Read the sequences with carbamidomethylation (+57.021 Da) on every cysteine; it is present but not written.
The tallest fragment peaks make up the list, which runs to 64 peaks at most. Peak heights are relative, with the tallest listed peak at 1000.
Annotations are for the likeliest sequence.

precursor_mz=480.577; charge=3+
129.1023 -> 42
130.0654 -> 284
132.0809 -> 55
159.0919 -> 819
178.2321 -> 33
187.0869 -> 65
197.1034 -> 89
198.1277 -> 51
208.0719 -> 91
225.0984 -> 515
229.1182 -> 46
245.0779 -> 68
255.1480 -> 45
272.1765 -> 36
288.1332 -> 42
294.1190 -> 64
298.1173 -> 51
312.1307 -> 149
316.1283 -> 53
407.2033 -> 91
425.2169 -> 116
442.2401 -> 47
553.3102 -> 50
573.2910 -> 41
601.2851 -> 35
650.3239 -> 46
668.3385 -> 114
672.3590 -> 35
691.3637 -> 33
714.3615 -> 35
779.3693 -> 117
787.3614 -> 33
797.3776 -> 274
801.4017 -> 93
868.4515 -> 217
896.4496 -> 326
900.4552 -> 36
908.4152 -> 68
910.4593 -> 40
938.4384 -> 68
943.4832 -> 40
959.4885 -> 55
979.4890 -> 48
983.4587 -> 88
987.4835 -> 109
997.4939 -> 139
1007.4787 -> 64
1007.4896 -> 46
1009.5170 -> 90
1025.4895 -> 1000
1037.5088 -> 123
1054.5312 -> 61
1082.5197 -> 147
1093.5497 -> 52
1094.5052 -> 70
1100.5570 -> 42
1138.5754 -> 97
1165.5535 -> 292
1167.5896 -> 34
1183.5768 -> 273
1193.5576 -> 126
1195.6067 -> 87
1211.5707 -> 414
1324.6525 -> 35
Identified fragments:
mz,ion
225.10,b(2)
312.13,b(3)
425.22,b(4)
553.31,b(5)
668.34,b(6)
797.38,b(7)
896.45,b(8)
1025.49,b(9)
1211.57,b(10)
1324.65,b(11)
997.49,y(8)-H2O
294.12,b(3)-H2O
407.20,b(4)-H2O
650.32,b(6)-H2O
779.37,b(7)-H2O
1007.48,b(9)-H2O
1193.56,b(10)-H2O
197.10,a(2)
868.45,a(8)
1183.58,a(10)
229.12,internal EV
245.08,internal DE
288.13,internal EW-CO
298.12,internal EW-H2O
316.13,internal EW
159.09,immonium W
Ranking:
- SHSLKDEVEWLP | 0.99
Formula: C65H98N16O21
Calculated monoisotopic mass: 1438.7092 Da
Intensity explained: 66%
Cleavages seen: 10 of 11
From protein: Apolipoprotein D (LOC113503014, A0A7E5WIS6)
Observed mass: 1438.709 Da
Residues the ladder does not order: S1-H2

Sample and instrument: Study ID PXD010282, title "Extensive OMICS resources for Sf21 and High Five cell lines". The study's record names Spodoptera frugiperda and Trichoplusia ni. Recorded for this sample: strain: High Five; material: cells; extract: tryptic peptides, high pH reversed-phase prefractionated; method: MaxQuant Andromeda peak list, HCD FTMS. Proteins were digested with trypsin. The peak lists were processed by MaxQuant, which moves fragments of known charge to their 1+ m/z.